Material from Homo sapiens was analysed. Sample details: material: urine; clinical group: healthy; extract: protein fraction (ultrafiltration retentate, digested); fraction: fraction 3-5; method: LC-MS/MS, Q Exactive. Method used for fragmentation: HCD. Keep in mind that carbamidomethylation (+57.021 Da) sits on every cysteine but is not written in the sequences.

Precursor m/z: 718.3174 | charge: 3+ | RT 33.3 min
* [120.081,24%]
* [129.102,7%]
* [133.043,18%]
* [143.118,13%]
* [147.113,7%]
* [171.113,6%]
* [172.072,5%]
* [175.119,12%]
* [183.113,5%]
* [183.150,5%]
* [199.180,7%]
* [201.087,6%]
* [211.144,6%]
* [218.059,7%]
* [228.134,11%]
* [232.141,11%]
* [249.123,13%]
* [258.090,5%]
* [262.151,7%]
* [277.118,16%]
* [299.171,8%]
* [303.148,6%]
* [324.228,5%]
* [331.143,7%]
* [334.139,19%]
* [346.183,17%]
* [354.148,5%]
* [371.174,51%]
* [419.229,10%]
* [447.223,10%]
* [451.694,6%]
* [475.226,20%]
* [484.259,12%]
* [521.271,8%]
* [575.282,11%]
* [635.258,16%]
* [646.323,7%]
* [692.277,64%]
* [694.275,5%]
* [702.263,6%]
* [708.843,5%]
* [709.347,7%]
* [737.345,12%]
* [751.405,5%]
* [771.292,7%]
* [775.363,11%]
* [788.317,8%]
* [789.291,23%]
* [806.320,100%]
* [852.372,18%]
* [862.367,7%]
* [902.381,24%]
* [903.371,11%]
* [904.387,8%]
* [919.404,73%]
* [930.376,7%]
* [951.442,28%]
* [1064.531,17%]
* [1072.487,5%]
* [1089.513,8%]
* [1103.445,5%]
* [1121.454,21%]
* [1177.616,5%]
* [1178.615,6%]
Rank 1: FEGLQAEECGILNGCENGR (0.99)
Modified residues: only the fixed ones
Calculated monoisotopic mass: 2151.9314 Da
Precursor mass error: -0.5 ppm
Intensity explained: 68%
From protein: Latent-transforming growth factor beta-binding protein 2 (LTBP2, Q14767)
Position in protein: 1729-1747
Organism: Homo sapiens
Observed mass: 2151.930 Da
Assigned peaks:
806.32  y7
919.40  y8
692.28  y6
902.38  y8-17
120.08  F immonium
789.29  y7-17
1121.45  b10
475.23  y4
334.14  b3
133.04  C(cam) immonium
346.18  y3
277.12  b2
635.26  y5
143.12  GL-28 internal
249.12  a2
175.12  y1
575.28  b5
232.14  y2
228.13  LN internal
775.36  b7
419.23  a4
447.22  b4
299.17  GLQ internal
788.32  y7-18
1089.51  y10
646.32  b6
218.06  CG internal
331.14  CGI internal
451.69  y8-17^2
171.11  GL internal
201.09  AE internal
172.07  NG internal
1103.45  b10-18
1072.49  y10-17